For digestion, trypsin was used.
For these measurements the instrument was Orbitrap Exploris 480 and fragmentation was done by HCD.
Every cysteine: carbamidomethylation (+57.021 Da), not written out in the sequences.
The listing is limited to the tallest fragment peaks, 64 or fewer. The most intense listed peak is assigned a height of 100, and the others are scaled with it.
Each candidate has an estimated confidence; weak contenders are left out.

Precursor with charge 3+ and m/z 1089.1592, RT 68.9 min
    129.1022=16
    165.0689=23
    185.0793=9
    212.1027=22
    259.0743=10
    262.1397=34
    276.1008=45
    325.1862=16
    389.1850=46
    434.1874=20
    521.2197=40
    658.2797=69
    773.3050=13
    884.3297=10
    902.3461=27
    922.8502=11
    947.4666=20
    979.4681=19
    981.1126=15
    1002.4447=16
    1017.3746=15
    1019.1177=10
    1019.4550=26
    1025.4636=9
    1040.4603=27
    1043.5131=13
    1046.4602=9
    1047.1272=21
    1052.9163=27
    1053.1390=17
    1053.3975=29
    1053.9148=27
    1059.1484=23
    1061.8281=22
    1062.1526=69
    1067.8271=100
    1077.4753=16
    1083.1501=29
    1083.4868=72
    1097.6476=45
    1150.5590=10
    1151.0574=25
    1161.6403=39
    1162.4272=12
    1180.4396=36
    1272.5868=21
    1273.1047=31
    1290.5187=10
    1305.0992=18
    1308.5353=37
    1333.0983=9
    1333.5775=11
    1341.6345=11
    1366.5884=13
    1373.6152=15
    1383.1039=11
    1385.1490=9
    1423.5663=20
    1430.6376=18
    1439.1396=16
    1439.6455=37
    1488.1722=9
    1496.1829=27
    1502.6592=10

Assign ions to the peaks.
- 1067.83: precursor-64^3
- 1083.49: precursor-17^3
- 658.28: y6
- 389.19: b3
- 276.10: b2
- 1097.65: b9-64
- 521.22: y5
- 1161.64: b9
- 1308.54: y11
- 1439.65: y23^2 M+1
- 1180.44: y10
- 262.14: y2
- 1083.15: precursor-18^3
- 1052.92: y17^2
- 902.35: y8
- 212.10: b2-64
- 434.19: y4
- 1423.57: y12
- 979.47: b15^2
- 1430.64: y23-17^2
- 325.19: b3-64
- 129.10: y1-18
- 1439.14: y23^2
- 1017.37: y9
- 773.31: y7
- 1043.51: b16^2
- 1162.43: y10-18
- 922.85: y15^2
- 884.33: y8-18
- 1290.52: y11-18
- 259.07: b2-17
- 1502.66: b24^2

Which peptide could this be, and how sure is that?
M[Oxidation]QILVERFKPYCNFDKYDEDHSGDDK
Match probability: 99%